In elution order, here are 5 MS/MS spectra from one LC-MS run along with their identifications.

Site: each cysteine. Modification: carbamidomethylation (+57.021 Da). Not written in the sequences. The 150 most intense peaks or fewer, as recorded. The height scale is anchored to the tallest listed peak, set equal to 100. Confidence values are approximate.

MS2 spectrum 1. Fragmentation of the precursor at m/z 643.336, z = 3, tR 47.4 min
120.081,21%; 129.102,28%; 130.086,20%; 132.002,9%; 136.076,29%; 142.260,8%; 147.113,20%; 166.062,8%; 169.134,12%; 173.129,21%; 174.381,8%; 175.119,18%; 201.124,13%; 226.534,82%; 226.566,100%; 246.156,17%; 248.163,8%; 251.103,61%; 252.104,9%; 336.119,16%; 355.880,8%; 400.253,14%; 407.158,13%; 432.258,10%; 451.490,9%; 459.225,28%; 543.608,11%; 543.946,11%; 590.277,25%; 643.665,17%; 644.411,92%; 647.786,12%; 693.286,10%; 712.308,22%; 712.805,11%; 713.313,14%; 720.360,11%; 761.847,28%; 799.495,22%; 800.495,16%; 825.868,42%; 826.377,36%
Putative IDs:
1. VTVHYNYDHPVLEITK	90%
Modified residues: none
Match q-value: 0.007
Source protein: Dolichyl-diphosphooligosaccharide--protein glycosyltransferase subunit 1 (FOMPIDRAFT_1022267, S8FR41)
Annotated peaks: y1 (147.11) | y2 (248.16) | y7 (799.50) | y7²⁺ (400.25) | y13³⁺ (543.61) | b2 (201.12) | y1-H2O (129.10) | y1-NH3 (130.09) | a2 (173.13) | imm(Y) (136.08) | y13³⁺ iso1 (543.95) | y7 iso1 (800.50)

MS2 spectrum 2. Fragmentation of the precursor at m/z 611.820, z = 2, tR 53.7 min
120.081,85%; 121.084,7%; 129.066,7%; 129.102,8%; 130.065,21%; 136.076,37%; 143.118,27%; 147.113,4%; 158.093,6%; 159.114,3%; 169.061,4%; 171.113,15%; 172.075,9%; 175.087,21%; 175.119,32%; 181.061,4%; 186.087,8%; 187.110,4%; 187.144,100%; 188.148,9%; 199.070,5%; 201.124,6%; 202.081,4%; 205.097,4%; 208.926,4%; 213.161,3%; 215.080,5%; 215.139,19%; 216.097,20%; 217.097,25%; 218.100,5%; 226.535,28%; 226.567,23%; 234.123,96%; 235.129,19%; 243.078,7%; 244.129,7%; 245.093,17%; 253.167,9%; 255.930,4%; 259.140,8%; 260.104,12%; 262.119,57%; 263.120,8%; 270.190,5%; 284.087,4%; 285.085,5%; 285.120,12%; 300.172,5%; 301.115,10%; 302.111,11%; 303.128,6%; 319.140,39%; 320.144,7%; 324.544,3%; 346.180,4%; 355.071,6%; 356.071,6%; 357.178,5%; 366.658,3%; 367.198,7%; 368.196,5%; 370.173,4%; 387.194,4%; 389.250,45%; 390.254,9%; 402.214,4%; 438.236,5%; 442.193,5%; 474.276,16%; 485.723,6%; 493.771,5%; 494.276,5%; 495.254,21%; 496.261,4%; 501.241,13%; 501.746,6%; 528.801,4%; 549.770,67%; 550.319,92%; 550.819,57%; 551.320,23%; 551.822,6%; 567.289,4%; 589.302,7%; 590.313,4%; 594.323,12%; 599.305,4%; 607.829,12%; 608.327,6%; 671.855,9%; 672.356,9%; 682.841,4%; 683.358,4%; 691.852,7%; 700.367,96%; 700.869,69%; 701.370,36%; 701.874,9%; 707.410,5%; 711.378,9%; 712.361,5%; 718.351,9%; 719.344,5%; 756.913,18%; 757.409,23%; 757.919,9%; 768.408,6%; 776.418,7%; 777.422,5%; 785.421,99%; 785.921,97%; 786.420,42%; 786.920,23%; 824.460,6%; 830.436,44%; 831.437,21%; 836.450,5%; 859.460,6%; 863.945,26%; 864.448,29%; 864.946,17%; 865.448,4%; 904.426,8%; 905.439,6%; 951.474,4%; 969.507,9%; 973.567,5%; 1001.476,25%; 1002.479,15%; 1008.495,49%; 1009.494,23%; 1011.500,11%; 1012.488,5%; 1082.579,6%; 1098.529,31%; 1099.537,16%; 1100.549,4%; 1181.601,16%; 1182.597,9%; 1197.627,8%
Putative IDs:
1. TLGDELVGAGYK	99%
Modified residues: none
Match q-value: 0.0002
Source protein: Serine hydroxymethyltransferase (FOMPIDRAFT_1166487, S8FG54)
Annotated peaks: y1 (147.11) | y3 (367.20) | y4 (438.24) | y5 (495.25) | y6 (594.32) | y7 (707.41) | y8 (836.45) | y9 (951.47) | y10 (1008.50) | b2 (215.14) | b4 (387.19) | y1-H2O (129.10) | a2 (187.14) | imm(Y) (136.08) | a2 iso1 (188.15) | y5 iso1 (496.26) | y10 iso1 (1009.49)
Another precursor seems to contribute: TNSVGLYPPWEDGGRGK (3+, m/z 611.64): b2 (216.10) | b3 (303.13) | y5 (474.28) | y6 (589.30) | y7 (718.35) | y8 (904.43) | y9 (1001.48) | y10 (1098.53)

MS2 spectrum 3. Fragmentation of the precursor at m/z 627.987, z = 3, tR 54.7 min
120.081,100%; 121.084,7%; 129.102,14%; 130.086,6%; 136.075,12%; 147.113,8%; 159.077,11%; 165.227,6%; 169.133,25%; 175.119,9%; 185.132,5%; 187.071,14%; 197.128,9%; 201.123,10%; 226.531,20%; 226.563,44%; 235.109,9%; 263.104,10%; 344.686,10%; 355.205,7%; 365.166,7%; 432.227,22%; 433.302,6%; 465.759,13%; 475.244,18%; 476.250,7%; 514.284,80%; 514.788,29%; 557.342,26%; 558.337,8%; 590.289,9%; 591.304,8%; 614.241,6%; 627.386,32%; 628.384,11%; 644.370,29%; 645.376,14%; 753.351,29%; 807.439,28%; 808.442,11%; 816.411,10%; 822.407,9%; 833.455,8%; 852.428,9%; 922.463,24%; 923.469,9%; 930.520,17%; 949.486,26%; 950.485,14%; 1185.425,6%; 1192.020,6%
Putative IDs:
1. ASVLAAHGDPFAGPSTLDR	90%
Modified residues: none
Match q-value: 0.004
Annotated peaks: y1 (175.12) | y5 (591.30) | y6²⁺ (344.69) | y8 (816.41) | b2 (159.08) | b9 (822.41) | imm(F) (120.08) | imm(F) iso1 (121.08)
Another precursor seems to contribute: ADFDYSPATLR (2+, m/z 628.30): b2 (187.07) | y5 (557.34) | y6 (644.37) | y7 (807.44) | y8 (922.46)

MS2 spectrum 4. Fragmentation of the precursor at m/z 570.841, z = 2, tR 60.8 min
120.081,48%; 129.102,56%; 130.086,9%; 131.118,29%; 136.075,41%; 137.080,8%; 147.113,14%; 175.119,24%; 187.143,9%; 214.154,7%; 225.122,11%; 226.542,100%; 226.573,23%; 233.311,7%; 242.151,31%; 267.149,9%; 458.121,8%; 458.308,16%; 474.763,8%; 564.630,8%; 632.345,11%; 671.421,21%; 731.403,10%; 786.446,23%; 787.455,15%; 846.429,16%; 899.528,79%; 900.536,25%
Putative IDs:
1. LQLDNVALVR	99%
Modified residues: none
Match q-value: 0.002
Source protein: Transketolase-like pyrimidine-binding domain-containing protein (FOMPIDRAFT_1029469, S8EC30)
Annotated peaks: y1 (175.12) | y4 (458.31) | y6 (671.42) | y7 (786.45) | y8 (899.53) | b2 (242.15) | b2-NH3 (225.12) | a2 (214.15) | y7 iso1 (787.46) | y8 iso1 (900.54)

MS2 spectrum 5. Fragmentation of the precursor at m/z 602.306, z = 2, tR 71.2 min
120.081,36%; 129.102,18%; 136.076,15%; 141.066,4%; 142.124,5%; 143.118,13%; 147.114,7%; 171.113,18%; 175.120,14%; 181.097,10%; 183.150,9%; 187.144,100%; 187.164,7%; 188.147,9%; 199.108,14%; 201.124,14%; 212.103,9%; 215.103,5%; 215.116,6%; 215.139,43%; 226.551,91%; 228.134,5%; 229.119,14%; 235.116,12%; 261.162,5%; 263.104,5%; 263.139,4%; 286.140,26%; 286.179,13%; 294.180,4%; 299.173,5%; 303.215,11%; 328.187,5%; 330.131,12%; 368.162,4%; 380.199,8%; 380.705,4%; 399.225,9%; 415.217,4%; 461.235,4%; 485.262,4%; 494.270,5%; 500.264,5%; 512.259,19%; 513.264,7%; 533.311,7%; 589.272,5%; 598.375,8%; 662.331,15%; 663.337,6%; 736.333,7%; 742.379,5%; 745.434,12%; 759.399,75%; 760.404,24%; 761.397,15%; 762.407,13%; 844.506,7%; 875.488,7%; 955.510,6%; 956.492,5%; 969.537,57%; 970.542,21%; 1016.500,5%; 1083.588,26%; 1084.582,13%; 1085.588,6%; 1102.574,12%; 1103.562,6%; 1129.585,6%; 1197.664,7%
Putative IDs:
1. VDDIVGIMEGR	90%
Modified residues: none
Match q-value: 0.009
Source protein: Nuclear pore complex protein Nup85 (FOMPIDRAFT_148803, S8FIF6)
Annotated peaks: y1 (175.12) | y6 (662.33) | y7 (761.40) | b2 (215.10) | b3 (330.13) | y2-NH3 (215.12) | y6 iso1 (663.34) | y7 iso1 (762.41)

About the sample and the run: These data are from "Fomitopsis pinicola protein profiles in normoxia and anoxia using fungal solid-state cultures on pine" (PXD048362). Sample organism: Fomitopsis pinicola. Digestion protease: trypsin. Instrument of acquisition: Orbitrap Exploris 480.